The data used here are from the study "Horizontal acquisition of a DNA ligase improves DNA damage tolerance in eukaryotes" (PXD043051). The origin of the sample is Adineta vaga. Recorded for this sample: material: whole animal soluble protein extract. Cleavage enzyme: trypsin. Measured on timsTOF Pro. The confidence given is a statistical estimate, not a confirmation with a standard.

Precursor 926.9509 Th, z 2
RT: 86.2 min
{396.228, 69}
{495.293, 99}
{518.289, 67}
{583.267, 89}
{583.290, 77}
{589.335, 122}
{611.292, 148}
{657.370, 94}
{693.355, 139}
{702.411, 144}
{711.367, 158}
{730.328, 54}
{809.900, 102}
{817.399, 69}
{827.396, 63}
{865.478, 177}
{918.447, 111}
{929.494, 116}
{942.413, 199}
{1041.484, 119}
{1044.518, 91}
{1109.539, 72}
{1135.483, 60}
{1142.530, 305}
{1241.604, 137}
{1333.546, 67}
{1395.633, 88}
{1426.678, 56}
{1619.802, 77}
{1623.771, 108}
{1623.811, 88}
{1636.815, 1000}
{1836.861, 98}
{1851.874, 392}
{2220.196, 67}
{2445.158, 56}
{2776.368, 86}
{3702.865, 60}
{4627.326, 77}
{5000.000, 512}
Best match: DTPIGQVTVDMIYGGMR
Match probability: 0.99
Modified residues: none
Elemental formula: C79H129N21O26S2
Monoisotopic mass: 1851.8859 Da
Cleavages seen: 8 of 16
Stretches of unproven order: D1-T2, P3-I4, G5-Q6, M11-I12, Y13-R17
Fragment matches:
495.293  internal-PIGQV
583.267  y5
693.355  b7-H2O
711.367  b7
809.900  y15-H2O 2+
827.396  y7
918.447  p-NH3 2+
942.413  y8
1041.484  y9
1142.530  y10
1241.604  y11
1426.678  y13
1619.802  y15-NH3
1636.815  y15